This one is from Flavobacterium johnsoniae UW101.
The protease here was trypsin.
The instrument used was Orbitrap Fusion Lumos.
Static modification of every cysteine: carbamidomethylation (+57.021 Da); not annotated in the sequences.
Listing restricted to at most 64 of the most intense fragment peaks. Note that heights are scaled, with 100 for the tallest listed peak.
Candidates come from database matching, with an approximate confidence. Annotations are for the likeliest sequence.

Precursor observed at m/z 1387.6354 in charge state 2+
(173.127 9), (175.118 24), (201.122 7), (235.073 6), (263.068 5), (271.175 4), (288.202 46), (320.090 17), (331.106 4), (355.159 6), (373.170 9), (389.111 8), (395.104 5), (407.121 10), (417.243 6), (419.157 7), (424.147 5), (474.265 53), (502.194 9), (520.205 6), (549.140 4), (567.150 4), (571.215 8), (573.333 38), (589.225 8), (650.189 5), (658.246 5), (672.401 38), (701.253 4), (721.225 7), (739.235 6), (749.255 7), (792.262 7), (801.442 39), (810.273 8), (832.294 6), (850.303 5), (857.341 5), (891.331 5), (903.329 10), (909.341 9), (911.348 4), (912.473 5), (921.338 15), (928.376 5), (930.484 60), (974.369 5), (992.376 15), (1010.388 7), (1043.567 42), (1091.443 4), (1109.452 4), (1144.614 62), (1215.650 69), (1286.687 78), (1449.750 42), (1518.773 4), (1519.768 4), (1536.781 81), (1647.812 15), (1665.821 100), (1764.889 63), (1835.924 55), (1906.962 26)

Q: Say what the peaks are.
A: {"175.12": "y1 +R", "288.20": "y2 +I", "417.24": "y3 +E", "474.27": "y4 +G", "573.33": "y5 +V", "672.40": "y6 +V", "801.44": "y7 +E", "930.48": "y8 +E", "1043.57": "y9 +I", "1144.61": "y10 +T", "1215.65": "y11 +A", "1286.69": "y12 +A", "1449.75": "y13 +Y", "1536.78": "y14 +S", "1665.82": "y15 +E", "1764.89": "y16 +V", "1835.92": "y17 +A", "1906.96": "y18 +A", "201.12": "b2 +TV", "373.17": "b4 +GD", "520.21": "b5 +M(ox)", "1010.39": "b10", "1109.45": "b11 +V", "271.18": "y2-NH3", "912.47": "y8-H2O", "1518.77": "y14-H2O", "1647.81": "y15-H2O", "355.16": "b4-H2O", "502.19": "b5-H2O", "589.23": "b6-H2O", "749.26": "b7-H2O", "850.30": "b8-H2O", "921.34": "b9-H2O", "992.38": "b10-H2O", "1091.44": "b11-H2O", "173.13": "a2", "235.07": "internal M(ox)S", "263.07": "internal DM(ox)", "320.09": "internal GDM(ox)", "395.10": "internal M(ox)SC", "407.12": "internal GDM(ox)S", "419.16": "internal VGDM(ox)", "1519.77": "y14-H2O 13C"}

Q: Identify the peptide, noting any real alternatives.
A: TVGDM(ox)SCTAAVESYAATIEEVVGEIR, 99%

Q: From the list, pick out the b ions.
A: b2, b4, b5, b10 and b11.

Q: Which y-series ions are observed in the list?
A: y1, y2, y3, y4, y5, y6, y7, y8, y9, y10, y11, y12, y13, y14, y15, y16, y17 and y18.